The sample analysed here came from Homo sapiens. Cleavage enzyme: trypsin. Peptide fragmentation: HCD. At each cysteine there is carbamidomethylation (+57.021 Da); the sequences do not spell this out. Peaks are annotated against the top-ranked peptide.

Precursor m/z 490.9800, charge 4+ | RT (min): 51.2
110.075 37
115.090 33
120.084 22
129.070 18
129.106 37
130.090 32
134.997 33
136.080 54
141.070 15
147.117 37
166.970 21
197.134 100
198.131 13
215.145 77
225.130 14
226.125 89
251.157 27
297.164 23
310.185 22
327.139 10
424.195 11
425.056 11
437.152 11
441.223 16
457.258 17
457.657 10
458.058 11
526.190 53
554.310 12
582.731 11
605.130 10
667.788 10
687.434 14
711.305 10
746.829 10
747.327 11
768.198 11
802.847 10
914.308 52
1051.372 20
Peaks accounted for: nothing assigned
Best match: ELPQASGLLHHCCFYK at M+1
Posterior probability: 45%
Runners-up: ELPQ[Deamidated]ASGLLHHCCFYK (15%)
Deamidation and a 13C precursor both add about 1 Da.
Neutral mass: 1959.891 Da (M+1 peak)